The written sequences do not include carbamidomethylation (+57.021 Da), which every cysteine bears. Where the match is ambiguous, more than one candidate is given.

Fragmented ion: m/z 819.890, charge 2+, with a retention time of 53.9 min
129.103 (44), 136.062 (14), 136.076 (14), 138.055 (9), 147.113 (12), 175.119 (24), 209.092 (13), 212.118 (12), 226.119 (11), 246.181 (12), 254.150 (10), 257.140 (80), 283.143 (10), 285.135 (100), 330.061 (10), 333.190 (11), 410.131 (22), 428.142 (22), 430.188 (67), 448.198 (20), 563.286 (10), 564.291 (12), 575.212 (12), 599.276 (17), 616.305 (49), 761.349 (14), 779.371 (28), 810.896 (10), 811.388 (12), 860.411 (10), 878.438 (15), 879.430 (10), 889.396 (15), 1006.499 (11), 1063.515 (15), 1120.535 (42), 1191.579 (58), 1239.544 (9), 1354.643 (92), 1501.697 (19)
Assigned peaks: 175.119 = y1 +R, 333.190 = y3 +AS, 616.305 = y6 +PGE, 779.371 = y7 +Y, 878.438 = y8 +V, 1006.499 = y9 +Q, 1063.515 = y10 +G, 1191.579 = y12 +AG, 1354.643 = y13 +Y, 1501.697 = y14 +F, 285.135 = b2 +HF, 448.198 = b3 +Y, 761.349 = b7, 860.411 = b8 +V, 1120.535 = b10 +YP, 599.276 = y6-NH3, 430.188 = b3-H2O, 257.140 = a2, 810.896 = prec-H2O^2, 811.388 = prec-NH3^2, 136.076 = immonium Y
Assignment: HFYAGGQVYPGEASR
Confidence in the match: 99%
Formula: C74H103N21O22
Calculated mass: 1637.7587 Da
Backbone bonds with an ion: 11 of 14
Protein: Peroxiredoxin-4 (PRDX4, Q13162)
Protein positions: 52-66
Protein's organism: Homo sapiens
Neutral mass: 1637.765 Da
Residues whose order the peaks leave open: A4-G5, G11-E12, A13-S14

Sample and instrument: The sample originates from Homo sapiens. Conditions of this sample: material: colon mucosa biopsy (sigmoid); clinical group: ulcerative colitis (non-inflamed tissue); method: nanoLC C18, Q Exactive Plus, positive DDA, label-free. Ions fragmented via HCD.